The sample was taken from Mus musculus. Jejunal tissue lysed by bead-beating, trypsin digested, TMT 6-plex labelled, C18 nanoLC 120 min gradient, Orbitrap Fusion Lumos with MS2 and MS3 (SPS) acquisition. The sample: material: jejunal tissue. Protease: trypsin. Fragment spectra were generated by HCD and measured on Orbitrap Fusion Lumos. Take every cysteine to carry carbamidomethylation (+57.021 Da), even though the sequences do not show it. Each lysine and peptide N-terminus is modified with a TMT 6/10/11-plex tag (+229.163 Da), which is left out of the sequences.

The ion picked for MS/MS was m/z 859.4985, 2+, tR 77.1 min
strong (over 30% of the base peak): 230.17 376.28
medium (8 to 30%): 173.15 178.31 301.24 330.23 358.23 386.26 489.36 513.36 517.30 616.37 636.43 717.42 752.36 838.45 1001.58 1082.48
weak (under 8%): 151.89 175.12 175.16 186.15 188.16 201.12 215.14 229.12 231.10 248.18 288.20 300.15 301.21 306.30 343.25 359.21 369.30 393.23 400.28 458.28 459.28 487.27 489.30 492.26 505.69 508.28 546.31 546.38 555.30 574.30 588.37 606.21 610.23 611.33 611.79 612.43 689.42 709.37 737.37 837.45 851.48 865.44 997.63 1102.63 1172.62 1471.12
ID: VGMVTPTEQGLK [very high]
Modified residues: only the fixed ones
Chemical formula: C70[13C]8H134N16[15N]2O22S
Theoretical neutral mass: 1716.9850 Da
Error: -1.5 ppm
Explained intensity: 46%
Bond coverage: 7 of 11
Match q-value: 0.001
Taxon: Mus musculus
Measured neutral mass: 1716.982 Da
Peptide ends: one end was not made by the enzyme
Order taken from the database: V1-G2, P6-Q9
Fragment annotation:
230.17 → intact tag
300.15 → internal TPT
301.24 → a(1)+
376.28 → y(1)+
386.26 → b(2)+
489.30 → a(3)+
489.36 → y(2)+
517.30 → b(3)+
546.38 → y(3)+
588.37 → a(4)+
616.37 → b(4)+
689.42 → a(5)+
717.42 → b(5)+
1001.58 → y(7)+
1102.63 → y(8)+
1172.62 → b(9)+